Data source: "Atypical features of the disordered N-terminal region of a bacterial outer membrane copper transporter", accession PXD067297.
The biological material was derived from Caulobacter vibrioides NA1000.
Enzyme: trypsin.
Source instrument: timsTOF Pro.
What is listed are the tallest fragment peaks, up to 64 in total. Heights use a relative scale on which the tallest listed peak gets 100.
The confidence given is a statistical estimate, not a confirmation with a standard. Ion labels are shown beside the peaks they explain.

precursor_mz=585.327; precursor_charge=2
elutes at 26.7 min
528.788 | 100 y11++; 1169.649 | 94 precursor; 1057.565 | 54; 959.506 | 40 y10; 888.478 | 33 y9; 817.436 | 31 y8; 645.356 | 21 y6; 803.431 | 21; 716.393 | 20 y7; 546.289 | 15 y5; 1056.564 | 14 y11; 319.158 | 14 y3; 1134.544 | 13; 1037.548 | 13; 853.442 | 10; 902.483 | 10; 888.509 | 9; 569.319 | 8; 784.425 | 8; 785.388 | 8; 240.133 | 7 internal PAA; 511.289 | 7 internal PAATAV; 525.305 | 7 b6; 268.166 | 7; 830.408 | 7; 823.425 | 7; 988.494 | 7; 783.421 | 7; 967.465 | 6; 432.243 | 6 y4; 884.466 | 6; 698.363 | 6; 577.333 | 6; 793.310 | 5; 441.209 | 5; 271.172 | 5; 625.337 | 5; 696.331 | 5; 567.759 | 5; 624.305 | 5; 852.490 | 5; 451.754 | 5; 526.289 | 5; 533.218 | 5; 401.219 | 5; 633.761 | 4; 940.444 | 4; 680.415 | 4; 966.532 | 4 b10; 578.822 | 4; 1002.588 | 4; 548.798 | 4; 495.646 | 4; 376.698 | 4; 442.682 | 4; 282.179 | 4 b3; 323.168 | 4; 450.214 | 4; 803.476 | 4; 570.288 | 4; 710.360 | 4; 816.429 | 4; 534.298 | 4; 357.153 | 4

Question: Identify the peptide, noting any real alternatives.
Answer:
* LPAATAVNIDGK (0.99)

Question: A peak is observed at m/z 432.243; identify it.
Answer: m/z 432.243 is identified as y4, representing the last 4 residues (IDGK), charge 1+.